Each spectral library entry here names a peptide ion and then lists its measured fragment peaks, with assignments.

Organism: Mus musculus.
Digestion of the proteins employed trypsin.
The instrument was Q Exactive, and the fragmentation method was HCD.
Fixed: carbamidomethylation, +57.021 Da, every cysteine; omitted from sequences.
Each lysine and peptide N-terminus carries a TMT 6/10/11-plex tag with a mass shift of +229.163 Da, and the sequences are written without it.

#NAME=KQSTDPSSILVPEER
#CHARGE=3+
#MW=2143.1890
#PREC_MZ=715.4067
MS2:
110.07 [0.020]
115.09 [0.012]
116.07 [0.020]
157.11 [0.011] [y1-H2O]
158.09 [0.019] [y1-NH3]
173.15 [0.010]
175.12 [0.171] [y1]
175.16 [0.011]
176.16 [0.015]
185.09 [0.017] [int PS]
188.16 [0.023]
199.11 [0.024] [int PE-CO]
226.12 [0.015]
227.10 [0.045] [int PE]
230.17 [0.151] [intact tag]
236.10 [0.011]
244.13 [0.011]
247.20 [0.020]
254.11 [0.033] [int PSS-H2O]
269.12 [0.016]
272.12 [0.014] [int PSS]
280.22 [0.032]
286.15 [0.017] [y2-H2O]
287.14 [0.022] [y2-NH3]
294.22 [0.029] [b1²⁺]
304.16 [0.234] [y2]
344.25 [0.032]
356.15 [0.032] [int PEE]
357.21 [0.012]
358.25 [0.034] [b2²⁺]
367.20 [0.021]
373.17 [0.011]
376.28 [0.022]
385.21 [0.015] [int PSSI]
387.77 [0.040]
401.76 [0.043] [b3²⁺]
430.30 [0.012]
432.31 [0.013]
438.29 [0.073]
443.28 [0.011] [b4-H2O²⁺]
451.79 [0.010]
452.29 [0.056] [b4²⁺]
460.80 [0.024]
470.22 [0.022]
473.81 [0.101]
480.28 [0.017]
487.79 [0.016]
491.79 [0.012]
495.22 [0.015]
498.29 [0.022] [int PSSIL]
500.80 [0.040] [b5-H2O²⁺]
501.29 [0.019] [b5-NH3²⁺]
503.29 [0.010]
509.30 [0.069]
509.80 [1.000] [b5²⁺]
513.23 [0.073] [y4-NH3]
530.26 [0.140] [y4]
587.43 [0.022] [b1]
587.85 [0.011]
592.84 [0.018] [b7-H2O²⁺]
597.36 [0.014] [int PSSILV]
601.84 [0.038] [b7²⁺]
627.35 [0.024]
629.33 [0.060] [y5]
631.36 [0.033]
636.35 [0.113] [b8-H2O²⁺]
645.36 [0.100] [b8²⁺]
678.90 [0.012]
687.91 [0.024]
692.90 [0.052] [b9-H2O²⁺]
701.90 [0.066] [b9²⁺]
742.41 [0.075] [y6]
758.44 [0.032] [b10²⁺]
758.94 [0.035] [b10²⁺ iso1]
817.46 [0.013]
845.46 [0.010]
855.50 [0.028] [y7]
860.47 [0.034]
861.47 [0.070]
863.48 [0.071]
942.53 [0.032] [y8]
994.04 [0.022]
995.04 [0.031]
1018.59 [0.065] [b5]
1029.56 [0.032] [y9]
1108.60 [0.013] [y10-H2O]
1109.60 [0.018] [y10-H2O iso1]
1126.61 [0.246] [y10]
Confidence: 99%

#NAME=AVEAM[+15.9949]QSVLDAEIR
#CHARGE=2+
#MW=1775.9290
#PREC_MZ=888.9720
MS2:
110.07 [0.039]
112.09 [0.055] [imm(R-NH3)]
115.09 [0.039]
116.07 [0.055]
136.08 [0.042]
156.11 [0.047]
157.11 [0.048] [y1-H2O]
158.09 [0.088] [y1-NH3]
159.08 [0.019]
173.15 [0.020]
175.12 [0.441] [y1]
175.16 [0.045]
176.16 [0.053]
186.15 [0.043]
188.16 [0.109]
201.09 [0.063] [int EA]
229.12 [0.038] [int VE]
229.19 [0.016]
230.16 [0.018]
230.17 [1.000] [intact tag]
255.15 [0.040]
271.18 [0.099] [y2-NH3]
273.21 [0.259] [a1]
288.20 [0.783] [y2]
288.22 [0.024]
301.21 [0.511] [b1]
301.24 [0.067]
329.24 [0.115]
372.28 [0.151] [a2]
376.28 [0.084]
393.23 [0.018]
400.28 [0.272] [b2]
406.23 [0.016]
415.22 [0.017] [int SVLD]
417.25 [0.019] [y3]
428.31 [0.039]
430.25 [0.040]
433.30 [0.045]
440.74 [0.075]
449.74 [0.020]
450.73 [0.020]
471.26 [0.017] [y4-NH3]
472.74 [0.022]
481.74 [0.022]
488.28 [0.750] [y4]
501.29 [0.023]
501.32 [0.070] [a3]
529.32 [0.316] [b3]
529.36 [0.019]
557.35 [0.045]
600.36 [0.197] [b4]
603.31 [0.053] [y5]
619.36 [0.023]
630.33 [0.049]
662.33 [0.039]
683.40 [0.071] [b5-CH4SO]
700.42 [0.023]
716.39 [0.025] [y6]
743.41 [0.020]
745.43 [0.021]
747.39 [0.018] [b5]
755.39 [0.023]
755.88 [0.016]
770.90 [0.019]
791.38 [0.016]
811.45 [0.061] [b6-CH4SO]
814.44 [0.059]
814.95 [0.101]
829.42 [0.040]
847.97 [0.019]
848.46 [0.037]
848.96 [0.045]
856.97 [0.491] [prec-CH4SO²⁺]
867.00 [0.017]
867.48 [0.022]
871.47 [0.017]
873.48 [0.045]
879.47 [0.041]
880.48 [0.090]
880.94 [0.021]
881.46 [0.017]
898.48 [0.075] [b7-CH4SO]
902.49 [0.041] [y8]
910.46 [0.019]
979.54 [0.072]
1030.55 [0.045] [y9]
1061.55 [0.024] [b8]
1113.59 [0.065] [y10-CH4SO]
1184.62 [0.079] [y11-CH4SO]
1225.66 [0.082] [b10-CH4SO]
1226.67 [0.092] [b10-CH4SO iso1]
1295.67 [0.018]
1296.67 [0.022]
1313.67 [0.071] [y12-CH4SO]
1412.73 [0.050] [y13-CH4SO]
1413.73 [0.053] [y13-CH4SO iso1]
1483.77 [0.041]
1555.80 [0.078]
1620.78 [0.049]
1622.80 [0.016]
Confidence: 99%

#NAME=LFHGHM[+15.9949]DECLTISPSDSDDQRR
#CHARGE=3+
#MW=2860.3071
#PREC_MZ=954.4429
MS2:
104.25 [0.055]
110.07 [0.385] [imm(H)]
112.09 [0.090] [imm(R-NH3)]
116.07 [0.085]
119.09 [0.050]
137.24 [0.048]
144.76 [0.049]
158.09 [0.092] [y1-NH3]
167.09 [0.087] [int HG-CO]
175.12 [1.000] [y1]
176.16 [0.071]
180.95 [0.051]
188.16 [0.096]
195.09 [0.112] [int HG]
214.07 [0.051]
221.10 [0.116]
223.79 [0.047]
226.00 [0.054]
230.14 [0.413] [y3²⁺]
230.17 [0.881] [intact tag]
285.13 [0.061] [int FH]
285.17 [0.062] [int QR]
287.66 [0.209] [y4²⁺]
293.78 [0.056]
302.26 [0.054]
303.18 [0.257]
313.02 [0.052]
315.26 [0.301] [a1]
343.25 [0.596] [b1]
357.16 [0.080]
357.70 [0.052]
358.11 [0.075]
387.15 [0.099] [int SPSD]
388.69 [0.321] [y6²⁺]
393.15 [0.063]
397.24 [0.272]
399.25 [0.243]
411.23 [0.271] [b5²⁺]
442.25 [0.230] [y3-NH3]
452.75 [0.112]
453.25 [0.079]
459.28 [0.410] [y3]
462.33 [0.217] [a2]
490.32 [0.773] [b2]
510.27 [0.557]
529.24 [0.060] [y9-H2O²⁺]
538.24 [0.078] [y9²⁺]
539.27 [0.202]
542.27 [0.079] [b7²⁺]
556.25 [0.053]
556.30 [0.225] [y4-H2O]
562.37 [0.072]
574.30 [0.063] [y4]
574.79 [0.241]
580.52 [0.056]
581.76 [0.063] [y10²⁺]
582.26 [0.078] [y10²⁺ iso1]
599.39 [0.236] [a3]
602.25 [0.108]
607.29 [0.101]
609.30 [0.345]
615.80 [0.064]
627.38 [0.506] [b3]
640.81 [0.114]
641.80 [0.236]
644.41 [0.060]
654.80 [0.281]
655.30 [0.304]
666.84 [0.059]
673.31 [0.083]
684.41 [0.383] [b4]
685.37 [0.274]
686.80 [0.119] [b9²⁺]
697.35 [0.120]
707.86 [0.057]
752.86 [0.346]
759.35 [0.077]
784.87 [0.103] [b11-H2O²⁺]
793.47 [0.114] [a5]
821.46 [0.090] [b5]
822.47 [0.095]
825.88 [0.083]
881.40 [0.114]
901.36 [0.073]
904.49 [0.061]
921.77 [0.059]
933.44 [0.212] [b14-H2O²⁺]
1019.53 [0.203] [b7-CH4SO]
1058.45 [0.157] [y9-NH3]
1146.49 [0.091]
1351.62 [0.064]
1720.43 [0.065]
1898.53 [0.077]
1927.48 [0.082]
1994.32 [0.076]
2377.58 [0.065]
2523.74 [0.079]
2842.35 [0.074]
Confidence: 99%